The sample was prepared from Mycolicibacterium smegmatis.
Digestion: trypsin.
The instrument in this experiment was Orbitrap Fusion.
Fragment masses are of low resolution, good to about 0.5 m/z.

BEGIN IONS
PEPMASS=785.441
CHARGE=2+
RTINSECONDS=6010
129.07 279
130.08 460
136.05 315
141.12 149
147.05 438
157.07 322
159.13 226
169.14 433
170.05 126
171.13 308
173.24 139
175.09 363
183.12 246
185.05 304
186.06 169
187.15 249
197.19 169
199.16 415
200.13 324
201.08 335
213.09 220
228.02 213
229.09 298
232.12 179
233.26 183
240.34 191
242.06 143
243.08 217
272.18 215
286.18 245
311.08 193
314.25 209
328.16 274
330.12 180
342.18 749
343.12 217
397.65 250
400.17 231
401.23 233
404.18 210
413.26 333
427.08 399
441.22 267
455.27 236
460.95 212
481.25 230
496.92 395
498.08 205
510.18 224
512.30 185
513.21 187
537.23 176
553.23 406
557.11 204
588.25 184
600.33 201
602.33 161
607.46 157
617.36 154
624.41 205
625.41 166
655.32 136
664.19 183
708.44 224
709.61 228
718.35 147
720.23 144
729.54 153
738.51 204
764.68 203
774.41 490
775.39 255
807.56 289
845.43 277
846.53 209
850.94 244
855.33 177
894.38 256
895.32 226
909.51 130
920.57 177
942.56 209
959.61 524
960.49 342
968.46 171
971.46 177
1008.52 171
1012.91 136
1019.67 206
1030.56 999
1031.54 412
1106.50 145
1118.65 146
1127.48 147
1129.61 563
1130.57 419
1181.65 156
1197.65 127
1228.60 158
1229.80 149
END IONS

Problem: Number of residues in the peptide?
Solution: 15 residues in total.

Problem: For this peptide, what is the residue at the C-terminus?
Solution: It is arginine (R).

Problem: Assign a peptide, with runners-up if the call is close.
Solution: LDIVVANAGVLSWGR
How sure: high, 99%

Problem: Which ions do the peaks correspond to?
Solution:
175.09	y1
232.12	y2
774.41	y7
845.43	y8
959.61	y9
1030.56	y10
1129.61	y11
1228.60	y12
229.09	b2
342.18	b3
441.22	b4
157.07	y1-H2O
400.17	y3-H2O
401.23	y3-NH3
600.33	y5-H2O
201.08	a2
314.25	a3
413.26	a4
512.30	a5
159.13	immonium W
775.39	y7+i
960.49	y9+i
1031.54	y10+i
1130.57	y11+i

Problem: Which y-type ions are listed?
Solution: y1, y2, y7, y8, y9, y10, y11 and y12.

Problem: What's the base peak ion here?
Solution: m/z 1030.56 represents y10, namely the last 10 residues (ANAGVLSWGR), charge 1+.